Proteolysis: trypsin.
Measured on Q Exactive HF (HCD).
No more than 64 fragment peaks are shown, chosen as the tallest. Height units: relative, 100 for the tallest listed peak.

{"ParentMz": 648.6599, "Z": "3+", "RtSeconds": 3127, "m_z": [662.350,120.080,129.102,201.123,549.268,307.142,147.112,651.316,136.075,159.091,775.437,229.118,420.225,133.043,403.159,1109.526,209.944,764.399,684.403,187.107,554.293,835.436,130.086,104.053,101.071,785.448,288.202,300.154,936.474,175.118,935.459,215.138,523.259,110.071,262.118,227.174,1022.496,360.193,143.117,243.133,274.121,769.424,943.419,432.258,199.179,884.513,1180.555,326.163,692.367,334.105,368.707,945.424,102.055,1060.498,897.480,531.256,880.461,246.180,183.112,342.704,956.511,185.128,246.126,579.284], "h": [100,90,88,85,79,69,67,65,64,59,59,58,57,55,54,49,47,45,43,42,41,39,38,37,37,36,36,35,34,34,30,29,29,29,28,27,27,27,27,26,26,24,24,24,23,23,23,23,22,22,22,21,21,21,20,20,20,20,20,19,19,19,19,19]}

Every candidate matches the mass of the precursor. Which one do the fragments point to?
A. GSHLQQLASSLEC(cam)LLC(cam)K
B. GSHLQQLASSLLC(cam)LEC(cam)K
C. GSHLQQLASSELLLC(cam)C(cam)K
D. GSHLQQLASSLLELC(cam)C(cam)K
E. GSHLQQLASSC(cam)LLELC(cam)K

The peptide is GSHLQQLASSC(cam)LLELC(cam)K (E).

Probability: 0.99
Fragment assignments:
mz,ion
101.071,immonium Q
102.055,immonium E
110.071,immonium H
129.102,y1-H2O+
130.086,y1-NH3+
133.043,immonium C(cam)
147.112,y1+
307.142,y2+
326.163,b6++
403.159,ELC(cam) internal
420.225,y3+
523.259,b5+
531.256,y4-H2O+
549.268,y4+
651.316,b6+
662.350,y5+
764.399,b7+
775.437,y6+
835.436,b8+
935.459,y7+
1022.496,y8+
1109.526,y9+
1180.555,y10+